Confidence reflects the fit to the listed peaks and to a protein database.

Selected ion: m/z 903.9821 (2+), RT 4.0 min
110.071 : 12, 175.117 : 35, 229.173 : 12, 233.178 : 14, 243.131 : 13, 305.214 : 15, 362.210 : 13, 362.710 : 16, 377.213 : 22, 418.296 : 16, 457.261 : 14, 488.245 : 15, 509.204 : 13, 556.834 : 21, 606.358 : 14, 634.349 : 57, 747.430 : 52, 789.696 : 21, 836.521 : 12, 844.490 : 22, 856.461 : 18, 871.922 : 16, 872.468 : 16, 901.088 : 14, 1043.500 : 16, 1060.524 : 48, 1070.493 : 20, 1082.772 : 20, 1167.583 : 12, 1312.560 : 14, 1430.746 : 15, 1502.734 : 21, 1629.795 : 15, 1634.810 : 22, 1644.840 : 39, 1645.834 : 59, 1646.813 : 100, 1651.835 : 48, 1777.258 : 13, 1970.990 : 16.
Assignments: 175.12 y1; 305.21 whole tag; 377.21 y3; 488.25 y4-H2O; 634.35 b4; 747.43 b5; 844.49 b6; 1043.50 y9-NH3; 1060.52 y9; 1430.75 b11
Peptide call: (+304.21)-SGGQLPSLQEETTR (very likely)
Elemental formula: C69[13C]7H128N20[15N]2O28
Theoretical neutral mass: 1805.9444 Da
Error: +2.9 ppm
Taxon: Homo sapiens
Order not fixed by the main ion series: S1-Q4, S7-E11

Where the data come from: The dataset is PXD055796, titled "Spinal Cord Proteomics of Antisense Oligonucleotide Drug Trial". The sample is from Homo sapiens. Experimental condition: run type: fraction series; material: spinal cord tissue; extract: high-pH reversed-phase peptide fraction; fraction: 57. Proteins were subjected to digestion with trypsin. MS2 spectra: HCD, acquired on Orbitrap Astral.